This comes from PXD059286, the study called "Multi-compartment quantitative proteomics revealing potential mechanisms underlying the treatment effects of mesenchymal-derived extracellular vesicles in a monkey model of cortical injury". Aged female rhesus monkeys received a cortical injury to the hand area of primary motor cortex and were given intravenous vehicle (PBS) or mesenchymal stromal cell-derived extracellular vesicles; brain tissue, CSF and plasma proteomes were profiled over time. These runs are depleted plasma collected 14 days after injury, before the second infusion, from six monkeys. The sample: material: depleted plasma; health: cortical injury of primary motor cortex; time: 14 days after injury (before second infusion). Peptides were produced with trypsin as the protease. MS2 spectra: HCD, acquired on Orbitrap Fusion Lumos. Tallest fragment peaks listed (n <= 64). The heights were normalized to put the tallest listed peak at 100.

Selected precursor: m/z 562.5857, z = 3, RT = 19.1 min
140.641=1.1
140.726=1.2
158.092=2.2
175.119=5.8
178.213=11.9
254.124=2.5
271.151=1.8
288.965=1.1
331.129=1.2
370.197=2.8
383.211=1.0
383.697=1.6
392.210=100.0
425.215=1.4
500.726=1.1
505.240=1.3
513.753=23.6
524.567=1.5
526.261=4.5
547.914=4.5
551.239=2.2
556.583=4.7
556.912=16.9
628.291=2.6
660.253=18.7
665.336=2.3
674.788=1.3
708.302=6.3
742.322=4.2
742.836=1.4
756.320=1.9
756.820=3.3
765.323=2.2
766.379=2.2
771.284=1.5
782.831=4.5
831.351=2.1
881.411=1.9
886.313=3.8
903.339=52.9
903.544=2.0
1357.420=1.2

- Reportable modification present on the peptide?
  The answer is yes: carbamidomethylation on C3.

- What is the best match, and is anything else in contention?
  NRC[+57.0215]NDQDTRTSYR
P(correct): 99%

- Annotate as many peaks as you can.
  158.092 y1-NH3, 175.119 y1, 254.124 b2-NH3, 271.151 b2, 383.697 y6-NH3++, 392.210 y6++, 425.215 y3, 505.240 y8-NH3++, 513.753 y8++, 526.261 y4, 556.583 precursor-H2O+++, 556.912 precursor-NH3+++, 628.291 y10++, 660.253 b5, 665.336 y5-NH3, 674.788 b11++, 708.302 y11++, 756.320 b12++, 756.820 b12++ 13C, 766.379 y6-NH3, 771.284 b6-NH3, 881.411 y7-NH3, 886.313 b7-NH3, 903.339 b7

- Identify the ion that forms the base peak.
  It is y6++ at m/z 392.210: the last 6 residues (TRTSYR), charge 2+.

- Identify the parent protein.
  Fibronectin (FN1, G7N8U7), residues 229 to 241.